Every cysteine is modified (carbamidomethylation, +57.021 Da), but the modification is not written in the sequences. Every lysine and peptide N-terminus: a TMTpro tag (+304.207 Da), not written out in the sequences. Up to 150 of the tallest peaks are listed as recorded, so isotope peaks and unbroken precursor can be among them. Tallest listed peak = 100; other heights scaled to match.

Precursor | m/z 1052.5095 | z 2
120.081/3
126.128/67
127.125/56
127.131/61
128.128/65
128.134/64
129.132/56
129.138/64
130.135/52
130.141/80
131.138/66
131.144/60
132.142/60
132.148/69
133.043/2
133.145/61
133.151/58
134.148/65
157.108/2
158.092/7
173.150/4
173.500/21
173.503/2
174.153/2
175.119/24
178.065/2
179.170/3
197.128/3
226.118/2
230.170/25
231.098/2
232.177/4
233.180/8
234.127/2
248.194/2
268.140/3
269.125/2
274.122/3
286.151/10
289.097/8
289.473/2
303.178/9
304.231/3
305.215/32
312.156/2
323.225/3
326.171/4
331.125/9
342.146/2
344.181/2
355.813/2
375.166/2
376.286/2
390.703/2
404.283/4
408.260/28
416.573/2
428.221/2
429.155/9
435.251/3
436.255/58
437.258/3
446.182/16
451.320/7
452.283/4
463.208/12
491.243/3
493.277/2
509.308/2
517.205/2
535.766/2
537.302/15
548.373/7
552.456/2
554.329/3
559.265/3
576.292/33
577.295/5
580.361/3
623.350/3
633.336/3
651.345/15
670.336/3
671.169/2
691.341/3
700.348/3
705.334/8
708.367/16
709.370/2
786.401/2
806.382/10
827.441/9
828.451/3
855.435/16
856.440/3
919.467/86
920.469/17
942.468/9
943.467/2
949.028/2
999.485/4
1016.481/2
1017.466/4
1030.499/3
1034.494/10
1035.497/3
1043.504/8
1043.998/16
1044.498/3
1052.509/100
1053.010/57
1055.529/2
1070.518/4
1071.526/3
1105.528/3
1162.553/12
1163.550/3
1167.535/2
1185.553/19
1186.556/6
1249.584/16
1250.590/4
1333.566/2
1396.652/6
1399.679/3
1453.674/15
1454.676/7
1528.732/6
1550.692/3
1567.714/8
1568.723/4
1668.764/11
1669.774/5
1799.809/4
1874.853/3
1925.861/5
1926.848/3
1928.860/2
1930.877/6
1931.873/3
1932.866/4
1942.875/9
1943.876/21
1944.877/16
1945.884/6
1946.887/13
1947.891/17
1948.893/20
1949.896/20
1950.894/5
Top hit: MTNGFSGADLTEICQR
Reliability: 0.99
Could also be: n/a
Mods: only the fixed ones
Chemical formula: C81[13C]7H143N23[15N]2O30S2
Monoisotopic mass: 2103.0050 Da
Matched intensity: 84%
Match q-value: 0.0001
From protein: Transitional endoplasmic reticulum ATPase (Vcp, P46462)
Position in protein: 678-693
Observed mass: 2103.004 Da
Stretches of unproven order: none
Fragment matches:
1052.51	parent 2+
919.47	y7
130.14	reporter ion
132.15	reporter ion
126.13	reporter ion
131.14	reporter ion
134.15	reporter ion
128.13	reporter ion
128.13	reporter ion
129.14	reporter ion
133.15	reporter ion
127.13	reporter ion
131.14	reporter ion
132.14	reporter ion
133.15	reporter ion
436.26	b1
1053.01	parent 2+ isotope
127.13	reporter ion
129.13	reporter ion
130.14	reporter ion
576.29	y4
305.22	intact tag
408.26	a1
175.12	y1
1185.55	b9
920.47	y7 isotope
855.44	b5
708.37	b4
446.18	y3-NH3
1249.58	y11
1044.00	parent-NH3 2+
651.35	b3
537.30	b2
1453.67	y13
1162.55	y10
463.21	y3
1668.76	y15
1034.49	y8
806.38	y6
286.15	y2-NH3
827.44	a5
303.18	y2
942.47	b6
331.13	int. SGAD
705.33	y5
289.10	int. CQ
1567.71	y14
1043.50	parent-H2O 2+
158.09	y1-NH3
1454.68	y13 isotope
1528.73	b12
1396.65	y12
1186.56	b9 isotope
577.30	y4 isotope
1669.77	y15 isotope
1070.52	b8
1568.72	y14 isotope
999.49	b7
326.17	int. LTE-H2O
1250.59	y11 isotope
1017.47	y8-NH3
1399.68	b11
437.26	b1 isotope
633.34	b3-H2O
1044.50	parent-NH3 2+ isotope
1035.50	y8 isotope
559.27	y4-NH3
856.44	b5 isotope
1105.53	y9
120.08	imm. F
623.35	a3
691.34	b4-NH3
1550.69	y14-NH3
828.45	a5 isotope
274.12	int. IC
1071.53	b8 isotope
1163.55	y10 isotope
344.18	int. LTE
509.31	a2
1016.48	y8-H2O
709.37	b4 isotope
157.11	y1-H2O
943.47	b6 isotope
1167.54	b9-H2O
231.10	int. TE
133.04	imm. C(cam)

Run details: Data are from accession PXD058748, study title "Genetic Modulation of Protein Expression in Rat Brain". Organism of origin: Rattus norvegicus. Recorded for this sample: material: whole brain. Enzyme: trypsin. Instrument: Orbitrap Fusion, HCD.